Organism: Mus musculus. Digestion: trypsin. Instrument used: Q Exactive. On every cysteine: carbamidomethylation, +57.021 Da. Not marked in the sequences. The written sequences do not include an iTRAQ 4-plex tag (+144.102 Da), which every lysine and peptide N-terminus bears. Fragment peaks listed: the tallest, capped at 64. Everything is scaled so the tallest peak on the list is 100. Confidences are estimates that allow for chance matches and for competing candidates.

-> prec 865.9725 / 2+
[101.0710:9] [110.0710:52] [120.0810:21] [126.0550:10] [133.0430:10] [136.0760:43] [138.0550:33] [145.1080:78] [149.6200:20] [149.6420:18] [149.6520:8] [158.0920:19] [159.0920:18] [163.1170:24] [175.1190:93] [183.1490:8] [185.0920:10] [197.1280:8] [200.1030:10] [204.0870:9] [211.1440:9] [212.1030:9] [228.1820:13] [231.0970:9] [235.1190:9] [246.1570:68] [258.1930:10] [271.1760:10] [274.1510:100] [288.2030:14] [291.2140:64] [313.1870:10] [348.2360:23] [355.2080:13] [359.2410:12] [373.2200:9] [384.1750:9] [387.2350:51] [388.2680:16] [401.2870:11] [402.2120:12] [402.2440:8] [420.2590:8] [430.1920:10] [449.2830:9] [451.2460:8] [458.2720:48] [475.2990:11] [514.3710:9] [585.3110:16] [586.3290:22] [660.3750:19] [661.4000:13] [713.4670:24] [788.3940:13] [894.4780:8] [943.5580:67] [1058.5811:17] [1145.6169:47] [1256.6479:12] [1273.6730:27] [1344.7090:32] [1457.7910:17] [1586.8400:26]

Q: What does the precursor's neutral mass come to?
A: Applying (m/z − 1.00728) × 2 yields 1729.930 Da.

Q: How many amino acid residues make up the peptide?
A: Its length is 14 residues.

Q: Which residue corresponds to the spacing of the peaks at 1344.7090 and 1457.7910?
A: That is a gap of 113.0820, so it matches leucine or isoleucine (L/I) (residue mass 113.0841).

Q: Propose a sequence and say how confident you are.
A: ELAQSDTEAQILLR, very high, 99%

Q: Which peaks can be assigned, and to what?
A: 274.15 b1, 175.12 y1, 145.11 tag ion, 246.16 a1, 943.56 y8, 387.24 b2, 458.27 b3, 1145.62 y10, 1344.71 y12, 1273.67 y11, 713.47 y6, 586.33 b4, 158.09 y1-NH3, 1457.79 y13, 1058.58 y9, 288.20 y2, 788.39 b6, 1256.65 y11-NH3, 359.24 a2, 401.29 y3, 313.19 internal LAQ, 200.10 internal AQ, 430.19 internal TEAQ, 271.18 y2-NH3, 101.07 immonium Q, 514.37 y4, 231.10 internal TE

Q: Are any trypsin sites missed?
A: None present.

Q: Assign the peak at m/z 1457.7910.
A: mz=1457.7910; ion=y13; description=the last 13 residues (LAQSDTEAQILLR), charge 1+

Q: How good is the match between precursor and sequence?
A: The error is -1.6 ppm, given a calculated m/z of 865.9739.

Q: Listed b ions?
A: b1, b2, b3, b4 and b6.